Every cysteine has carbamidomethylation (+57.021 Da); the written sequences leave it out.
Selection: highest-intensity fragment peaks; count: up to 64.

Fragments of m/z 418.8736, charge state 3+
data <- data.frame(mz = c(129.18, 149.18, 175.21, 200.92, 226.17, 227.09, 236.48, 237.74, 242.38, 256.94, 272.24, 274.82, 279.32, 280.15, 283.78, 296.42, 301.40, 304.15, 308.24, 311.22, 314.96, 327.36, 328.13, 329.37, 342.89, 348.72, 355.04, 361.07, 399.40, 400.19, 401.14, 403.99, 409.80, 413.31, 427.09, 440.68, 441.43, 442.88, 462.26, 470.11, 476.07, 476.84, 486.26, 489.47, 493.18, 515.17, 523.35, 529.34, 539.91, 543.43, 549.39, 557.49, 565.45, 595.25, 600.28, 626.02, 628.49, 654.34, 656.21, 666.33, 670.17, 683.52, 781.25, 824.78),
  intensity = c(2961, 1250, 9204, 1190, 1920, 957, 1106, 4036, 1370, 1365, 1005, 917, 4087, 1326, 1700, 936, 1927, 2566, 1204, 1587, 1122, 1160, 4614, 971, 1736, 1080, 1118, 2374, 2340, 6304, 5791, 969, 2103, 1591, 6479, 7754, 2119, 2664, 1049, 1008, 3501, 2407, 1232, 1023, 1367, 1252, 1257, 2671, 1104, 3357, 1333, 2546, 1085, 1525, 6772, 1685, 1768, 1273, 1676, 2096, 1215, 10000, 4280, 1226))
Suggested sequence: KLESAAT(+79.97)VAER [0.99]
Error: -2.2 ppm
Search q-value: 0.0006
Annotation: 175.21 (y1) | 304.15 (y2) | 237.74 (y4²⁺) | 328.13 (y5²⁺) | 399.40 (y7²⁺) | 442.88 (y8²⁺) | 529.34 (b5) | 600.28 (b6) | 781.25 (b7) | 440.68 (b8²⁺) | 476.07 (b9²⁺) | 279.32 (y5-H3PO4²⁺) | 427.09 (b9-H3PO4²⁺)

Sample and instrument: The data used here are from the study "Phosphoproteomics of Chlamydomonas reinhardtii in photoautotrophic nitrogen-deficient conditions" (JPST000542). Sample details: organism: Chlamydomonas reinhardtii; material: cells; genotype: wild type; medium: photoautotrophic, nitrogen-deficient, air with 5% CO2. Digested with trypsin. These spectra were measured on LTQ Orbitrap. Low-resolution MS/MS; allow 0.5 m/z on fragment masses.